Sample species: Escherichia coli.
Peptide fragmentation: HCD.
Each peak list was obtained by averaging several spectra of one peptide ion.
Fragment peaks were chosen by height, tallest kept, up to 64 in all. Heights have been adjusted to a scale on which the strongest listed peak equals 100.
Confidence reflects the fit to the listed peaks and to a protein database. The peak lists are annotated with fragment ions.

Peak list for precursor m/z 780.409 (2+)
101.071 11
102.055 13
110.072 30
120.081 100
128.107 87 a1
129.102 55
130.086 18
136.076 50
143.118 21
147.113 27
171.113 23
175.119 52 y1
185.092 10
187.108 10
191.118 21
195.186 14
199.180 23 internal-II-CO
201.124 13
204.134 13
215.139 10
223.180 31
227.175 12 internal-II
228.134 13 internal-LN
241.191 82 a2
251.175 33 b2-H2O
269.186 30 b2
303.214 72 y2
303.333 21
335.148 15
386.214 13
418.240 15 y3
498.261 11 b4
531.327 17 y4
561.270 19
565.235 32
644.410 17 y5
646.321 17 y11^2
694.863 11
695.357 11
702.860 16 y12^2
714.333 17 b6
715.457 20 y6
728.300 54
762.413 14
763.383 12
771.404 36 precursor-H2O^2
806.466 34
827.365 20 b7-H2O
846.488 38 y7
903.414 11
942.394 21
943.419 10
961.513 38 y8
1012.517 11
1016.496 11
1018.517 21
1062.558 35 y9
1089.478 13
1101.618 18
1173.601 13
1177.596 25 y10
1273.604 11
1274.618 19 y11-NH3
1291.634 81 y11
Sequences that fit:
- (ac)-LLNDTDMAIIDKR	99%
Modified residues: acetylation on the N-terminus
Bonds covered: 12 of 12
Protein: Ribose-phosphate pyrophosphokinase (prs, P0A717)
Position in protein: 183-195